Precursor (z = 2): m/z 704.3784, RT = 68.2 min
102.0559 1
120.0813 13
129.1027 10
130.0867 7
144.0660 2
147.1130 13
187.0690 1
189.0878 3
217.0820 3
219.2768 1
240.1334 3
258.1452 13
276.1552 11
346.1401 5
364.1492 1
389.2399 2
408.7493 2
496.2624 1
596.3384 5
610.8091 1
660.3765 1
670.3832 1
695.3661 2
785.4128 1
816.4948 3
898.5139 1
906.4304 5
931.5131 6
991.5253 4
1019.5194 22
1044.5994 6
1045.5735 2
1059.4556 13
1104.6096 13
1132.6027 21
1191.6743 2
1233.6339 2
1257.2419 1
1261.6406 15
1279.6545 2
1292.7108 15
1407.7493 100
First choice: DTFLDRTGLIEK
Match confidence: 99%
Modifications: none
Formula: C62H102N16O21
Error: +1.2 ppm
Explained intensity: 90%
Protein: Kanadaptin (SLC4A1AP, Q9BWU0)
Stretches of unproven order: R6-G8
Fragment matches:
* 102.0559 = Imm-E
* 120.0813 = Imm-F
* 129.1027 = y1-H2O
* 130.0867 = y1-NH3
* 147.1130 = y1
* 189.0878 = a2
* 217.0820 = b2
* 258.1452 = y2-H2O
* 276.1552 = y2
* 346.1401 = b3-H2O
* 364.1492 = b3
* 389.2399 = y3
* 408.7493 = y7^2
* 596.3384 = y10^2
* 695.3661 = prec-H2O^2
* 816.4948 = y7
* 906.4304 = b8
* 931.5131 = y8
* 991.5253 = a9
* 1019.5194 = b9
* 1044.5994 = y9
* 1104.6096 = a10
* 1132.6027 = b10
* 1191.6743 = y10
* 1261.6406 = b11
* 1292.7108 = y11
* 1407.7493 = prec

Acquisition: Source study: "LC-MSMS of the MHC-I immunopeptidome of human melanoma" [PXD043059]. Taxonomy: Homo sapiens. No protease was used to prepare these peptides. Recorded on orbitrap.